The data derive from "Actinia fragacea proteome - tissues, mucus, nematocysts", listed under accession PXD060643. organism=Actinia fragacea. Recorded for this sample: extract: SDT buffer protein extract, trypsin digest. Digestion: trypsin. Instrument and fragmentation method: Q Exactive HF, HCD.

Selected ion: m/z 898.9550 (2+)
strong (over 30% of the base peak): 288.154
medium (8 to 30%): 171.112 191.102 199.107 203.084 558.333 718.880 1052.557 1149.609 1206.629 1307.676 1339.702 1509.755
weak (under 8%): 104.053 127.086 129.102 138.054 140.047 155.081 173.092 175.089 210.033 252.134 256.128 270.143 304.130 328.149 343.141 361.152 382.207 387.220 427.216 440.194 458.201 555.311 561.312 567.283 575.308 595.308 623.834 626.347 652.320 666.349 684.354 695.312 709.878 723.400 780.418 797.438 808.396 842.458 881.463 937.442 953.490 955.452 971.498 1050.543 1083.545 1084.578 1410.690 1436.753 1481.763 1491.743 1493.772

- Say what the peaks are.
  191.102: y2
288.154: y3
387.220: y4
842.458: y8
971.498: y9
1084.578: y10
1339.702: y13
1436.753: y14
718.880: y14^2+
1493.772: y15
203.084: b2
304.130: b3
361.152: b4
458.201: b5
955.452: b10
1083.545: b11
1410.690: b14
1509.755: b15
173.092: y2-H2O
270.143: y3-H2O
953.490: y9-H2O
709.878: y14-H2O^2+
343.141: b4-H2O
440.194: b5-H2O
695.312: b8-H2O
808.396: b9-H2O
937.442: b10-H2O
1491.743: b15-H2O
175.089: a2
1481.763: a15
127.086: GP-CO internal
155.081: GP internal
171.112: PT-CO internal
199.107: PT internal
252.134: GPP internal
256.128: TGP internal
328.149: PTE internal
427.216: PTEV internal
595.308: PPGTLE internal
626.347: PGTLEK internal
104.053: Imm-M

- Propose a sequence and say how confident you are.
  MATGPPGTLEKPTEVPTA
Estimated confidence: very strong, 99%
Other possibilities: none close

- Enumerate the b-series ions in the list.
  b2, b3, b4, b5, b10, b11, b14 and b15.

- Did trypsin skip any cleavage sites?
  None.

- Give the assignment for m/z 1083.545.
  The signal at m/z 1083.545 is annotated b11: the first 11 residues (MATGPPGTLEK), charge 1+.